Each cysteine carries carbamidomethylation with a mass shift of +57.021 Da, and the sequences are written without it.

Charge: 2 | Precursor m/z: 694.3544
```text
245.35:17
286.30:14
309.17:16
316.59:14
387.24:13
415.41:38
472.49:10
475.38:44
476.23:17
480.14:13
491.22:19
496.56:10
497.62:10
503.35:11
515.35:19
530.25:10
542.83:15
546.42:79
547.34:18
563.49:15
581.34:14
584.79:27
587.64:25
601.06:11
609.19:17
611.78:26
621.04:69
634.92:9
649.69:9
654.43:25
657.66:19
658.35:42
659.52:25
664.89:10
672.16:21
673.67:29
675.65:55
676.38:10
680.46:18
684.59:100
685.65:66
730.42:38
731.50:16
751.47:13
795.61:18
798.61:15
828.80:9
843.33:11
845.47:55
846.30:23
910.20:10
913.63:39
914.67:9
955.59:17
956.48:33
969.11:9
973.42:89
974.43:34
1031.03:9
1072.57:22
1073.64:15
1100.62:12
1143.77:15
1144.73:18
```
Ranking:
* FPAVQDALAGNER (0.99)
Error: +3.7 ppm
Backbone bonds with an ion: 8 of 12
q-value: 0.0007
Protein: carbonic anhydrase (M408DRAFT_327270, A0A0C3BIB2)
Taxon: Serendipita vermifera
Neutral mass: 1386.694 Da
Order not shown by the fragments: A7-L8, G10-R13
Ions assigned: b2 at 245.35, y2-H2O at 286.30, a4 at 387.24, b4 at 415.41, y4 at 475.38, y4 iso1 at 476.23, a5 at 515.35, y5 at 546.42, y5 iso1 at 547.34, y12²⁺ at 621.04, b6 at 658.35, y7 at 730.42, y7 iso1 at 731.50, y8 at 845.47, y8 iso1 at 846.30, b9 at 913.63, b9 iso1 at 914.67, y9-H2O at 955.59, y9 at 973.42, y9 iso1 at 974.43, y10 at 1072.57, y10 iso1 at 1073.64, y11 at 1143.77

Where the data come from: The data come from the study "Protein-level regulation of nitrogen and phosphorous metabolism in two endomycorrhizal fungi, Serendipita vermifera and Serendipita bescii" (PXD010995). Sample: Serendipita vermifera MAFF 305830. Conditions of this sample: method: 2D LC-MS/MS, LTQ Orbitrap. Proteins were digested with trypsin. Fragments were measured at unit resolution, so match them within 0.5 m/z.